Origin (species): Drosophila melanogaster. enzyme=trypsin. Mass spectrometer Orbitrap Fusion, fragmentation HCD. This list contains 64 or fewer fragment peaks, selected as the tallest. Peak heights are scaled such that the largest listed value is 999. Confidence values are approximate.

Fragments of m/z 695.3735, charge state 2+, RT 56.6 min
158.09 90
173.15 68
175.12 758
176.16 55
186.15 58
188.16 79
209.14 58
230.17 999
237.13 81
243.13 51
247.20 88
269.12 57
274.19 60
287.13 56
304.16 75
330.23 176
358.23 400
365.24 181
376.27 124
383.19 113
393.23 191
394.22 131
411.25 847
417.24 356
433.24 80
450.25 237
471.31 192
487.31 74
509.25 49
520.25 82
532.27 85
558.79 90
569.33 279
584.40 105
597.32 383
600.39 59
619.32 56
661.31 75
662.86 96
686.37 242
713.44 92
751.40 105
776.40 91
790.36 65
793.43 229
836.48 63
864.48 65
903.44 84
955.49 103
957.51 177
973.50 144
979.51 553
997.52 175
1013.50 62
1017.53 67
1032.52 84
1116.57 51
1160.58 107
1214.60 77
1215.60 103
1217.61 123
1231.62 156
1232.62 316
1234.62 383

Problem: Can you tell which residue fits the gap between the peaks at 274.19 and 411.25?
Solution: Gap of 137.06 observed, consistent with residue mass 137.06 for histidine (H).

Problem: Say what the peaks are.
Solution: 175.12 (y1 +R) | 274.19 (y2 +V) | 411.25 (y3 +H) | 793.43 (y7) | 997.52 (y9 +GF) | 393.23 (b1 +[+229.1629]-Y) | 450.25 (b2 +G) | 597.32 (b3 +F) | 751.40 (b5 +PG) | 864.48 (b6 +L) | 979.51 (b7 +D) | 1116.57 (b8 +H) | 558.79 (b8²⁺) | 158.09 (y1-NH3) | 394.22 (y3-NH3) | 509.25 (y4-NH3) | 776.40 (y7-NH3) | 365.24 (a1) | 569.33 (a3) | 836.48 (a6) | 686.37 (p-H2O²⁺) | 209.14 (internal HV-CO) | 237.13 (internal HV) | 383.19 (internal PGLD) | 520.25 (internal PGLDH) | 619.32 (internal PGLDHV) | 230.17 (whole tag)

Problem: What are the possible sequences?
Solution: [+229.1629]-YGFPGLDHVR
Estimated confidence: 99%